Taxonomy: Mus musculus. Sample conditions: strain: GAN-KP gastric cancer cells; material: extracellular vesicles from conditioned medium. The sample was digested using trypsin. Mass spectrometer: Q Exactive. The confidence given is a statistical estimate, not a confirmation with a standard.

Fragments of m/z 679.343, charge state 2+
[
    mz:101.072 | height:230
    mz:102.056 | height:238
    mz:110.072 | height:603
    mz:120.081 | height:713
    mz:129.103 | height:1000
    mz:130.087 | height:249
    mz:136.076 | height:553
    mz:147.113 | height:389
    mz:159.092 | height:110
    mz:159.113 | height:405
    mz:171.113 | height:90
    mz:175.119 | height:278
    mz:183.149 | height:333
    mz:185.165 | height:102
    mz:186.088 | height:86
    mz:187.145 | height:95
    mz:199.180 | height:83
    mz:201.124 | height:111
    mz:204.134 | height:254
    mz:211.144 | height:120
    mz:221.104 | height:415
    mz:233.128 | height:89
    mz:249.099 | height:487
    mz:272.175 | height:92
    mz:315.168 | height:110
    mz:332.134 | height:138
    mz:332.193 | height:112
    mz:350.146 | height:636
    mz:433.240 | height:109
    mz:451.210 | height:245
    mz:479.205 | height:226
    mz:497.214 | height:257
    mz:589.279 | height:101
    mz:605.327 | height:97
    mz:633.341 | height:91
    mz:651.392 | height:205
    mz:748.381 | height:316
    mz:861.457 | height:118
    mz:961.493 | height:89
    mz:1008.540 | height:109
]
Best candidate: [-17.0265]-QHTFIDSLTQGK (99%)
Matched intensity: 65% | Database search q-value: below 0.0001 | Protein match: Cytochrome P450 20A1 (Cyp20a1, Q8BKE6) | Residues: 249-260 | Species: Mus musculus | Observed mass: 1356.671 Da | Stretches of unproven order: Q1-H2, D6-L8
Fragment assignments:
[
    mz:101.072 | height:230 | annotation:Q immonium
    mz:102.056 | height:238 | annotation:?
    mz:110.072 | height:603 | annotation:H immonium
    mz:120.081 | height:713 | annotation:F immonium
    mz:129.103 | height:1000 | annotation:y1-18
    mz:130.087 | height:249 | annotation:y1-17
    mz:136.076 | height:553 | annotation:?
    mz:147.113 | height:389 | annotation:y1
    mz:159.092 | height:110 | annotation:?
    mz:159.113 | height:405 | annotation:?
    mz:171.113 | height:90 | annotation:?
    mz:175.119 | height:278 | annotation:?
    mz:183.149 | height:333 | annotation:?
    mz:185.165 | height:102 | annotation:?
    mz:186.088 | height:86 | annotation:int QG
    mz:187.145 | height:95 | annotation:?
    mz:199.180 | height:83 | annotation:?
    mz:201.124 | height:111 | annotation:int SL
    mz:204.134 | height:254 | annotation:y2
    mz:211.144 | height:120 | annotation:?
    mz:221.104 | height:415 | annotation:a2
    mz:233.128 | height:89 | annotation:?
    mz:249.099 | height:487 | annotation:b2
    mz:272.175 | height:92 | annotation:?
    mz:315.168 | height:110 | annotation:y3-17
    mz:332.134 | height:138 | annotation:b3-18
    mz:332.193 | height:112 | annotation:y3
    mz:350.146 | height:636 | annotation:b3
    mz:433.240 | height:109 | annotation:y4
    mz:451.210 | height:245 | annotation:?
    mz:479.205 | height:226 | annotation:b4-18
    mz:497.214 | height:257 | annotation:b4
    mz:589.279 | height:101 | annotation:?
    mz:605.327 | height:97 | annotation:?
    mz:633.341 | height:91 | annotation:?
    mz:651.392 | height:205 | annotation:?
    mz:748.381 | height:316 | annotation:y7
    mz:861.457 | height:118 | annotation:?
    mz:961.493 | height:89 | annotation:?
    mz:1008.540 | height:109 | annotation:y9
]